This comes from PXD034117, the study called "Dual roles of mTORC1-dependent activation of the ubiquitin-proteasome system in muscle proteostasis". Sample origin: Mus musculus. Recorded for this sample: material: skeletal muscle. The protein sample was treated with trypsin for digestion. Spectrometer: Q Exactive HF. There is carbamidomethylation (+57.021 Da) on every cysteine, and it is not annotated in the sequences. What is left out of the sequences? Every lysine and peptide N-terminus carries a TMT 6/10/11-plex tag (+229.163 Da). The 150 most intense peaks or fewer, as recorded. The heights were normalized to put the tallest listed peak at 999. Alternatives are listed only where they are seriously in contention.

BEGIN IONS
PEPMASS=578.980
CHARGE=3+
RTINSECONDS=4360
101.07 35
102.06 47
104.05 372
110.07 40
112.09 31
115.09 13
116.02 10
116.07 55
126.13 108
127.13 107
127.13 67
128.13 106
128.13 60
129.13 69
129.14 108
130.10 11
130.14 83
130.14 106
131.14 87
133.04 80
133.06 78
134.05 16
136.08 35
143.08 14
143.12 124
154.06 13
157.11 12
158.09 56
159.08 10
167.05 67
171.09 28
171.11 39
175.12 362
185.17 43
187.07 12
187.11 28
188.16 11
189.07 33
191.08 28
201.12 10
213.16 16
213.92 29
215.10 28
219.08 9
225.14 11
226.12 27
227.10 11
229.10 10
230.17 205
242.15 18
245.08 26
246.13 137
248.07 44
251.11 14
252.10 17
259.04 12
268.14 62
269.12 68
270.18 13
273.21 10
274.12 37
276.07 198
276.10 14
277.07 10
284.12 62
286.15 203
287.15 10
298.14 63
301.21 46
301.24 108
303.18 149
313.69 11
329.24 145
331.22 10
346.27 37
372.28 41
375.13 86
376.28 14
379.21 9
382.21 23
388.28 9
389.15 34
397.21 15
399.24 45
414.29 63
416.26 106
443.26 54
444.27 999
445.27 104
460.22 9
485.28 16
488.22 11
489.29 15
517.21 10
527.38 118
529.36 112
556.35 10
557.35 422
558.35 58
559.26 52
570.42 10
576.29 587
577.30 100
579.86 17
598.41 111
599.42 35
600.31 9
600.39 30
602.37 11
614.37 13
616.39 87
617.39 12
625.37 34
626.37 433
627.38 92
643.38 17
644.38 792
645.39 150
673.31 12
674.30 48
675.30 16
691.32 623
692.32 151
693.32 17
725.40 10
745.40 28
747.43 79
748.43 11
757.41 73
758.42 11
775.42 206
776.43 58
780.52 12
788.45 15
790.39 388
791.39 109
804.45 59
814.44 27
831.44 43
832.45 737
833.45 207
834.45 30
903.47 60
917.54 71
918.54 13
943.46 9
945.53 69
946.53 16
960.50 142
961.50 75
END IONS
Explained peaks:
444.27,b(2)
644.38,b(4)
832.45,b(6)
691.32,y(5)
576.29,y(4)
626.37,b(4)-H2O
557.35,b(3)
790.39,y(6)
104.05,imm(M)
175.12,y(1)
833.45,b(6) isotope
775.42,b(5)
230.17,cleaved tag
286.15,y(2)-NH3
276.07,internal-DC
692.32,y(5) isotope
645.39,b(4) isotope
303.18,y(2)
329.24,b(1)
960.50,y(8)
246.13,internal-CI-CO
143.12,internal-GL-CO
529.36,a(3)
791.39,y(6) isotope
129.14,reporter
301.24,a(1)
126.13,reporter
127.13,reporter
130.14,reporter
128.13,reporter
416.26,y(3)
445.27,b(2) isotope
577.30,y(4) isotope
627.38,b(4)-H2O isotope
131.14,reporter
616.39,a(4)
375.13,internal-VDC
130.14,reporter
133.04,imm(C(cam))
747.43,a(5)
961.50,y(8) isotope
757.41,b(5)-H2O
917.54,a(7)
129.13,reporter
945.53,b(7)
127.13,reporter
903.47,y(7)
128.13,reporter
804.45,a(6)
558.35,b(3) isotope
776.43,b(5) isotope
158.09,y(1)-NH3
559.26,y(4)-NH3
674.30,y(5)-NH3
399.24,y(3)-NH3
248.07,internal-DC-CO
185.17,internal-LV-CO
171.11,internal-GL
274.12,internal-CI
101.07,imm(Q)
389.15,internal-DCI
189.07,internal-MG
112.09,imm(R-NH3)
834.45,b(6) 2nd isotope
187.11,internal-VD-CO
191.08,internal-SM-CO
215.10,internal-VD
814.44,b(6)-H2O
242.15,internal-IQ
693.32,y(5) 2nd isotope
213.16,internal-LV
946.53,b(7) isotope
675.30,y(5)-NH3 isotope
134.05,imm(C(cam)) isotope
276.10,internal-SMG
918.54,a(7) isotope
270.18,internal-GLV
617.39,a(4) isotope
157.11,y(1)-H2O
673.31,y(5)-H2O
748.43,a(5) isotope
758.42,b(5)-H2O isotope
488.22,internal-LVDC
287.15,y(2)-NH3 isotope
277.07,internal-DC isotope
517.21,internal-DCIQ
201.12,internal-IS
943.46,y(8)-NH3
219.08,internal-SM
Hits: {"VDISMGLVDCIQR": "90%"}
Theoretical neutral mass: 1733.9007 Da | Matched intensity: 86% | Source protein: Carnitine O-palmitoyltransferase 1, muscle isoform (Cpt1b, Q924X2) | Location: 77-89 | Precursor neutral mass: 1733.918 Da | Order not fixed by the main ion series: none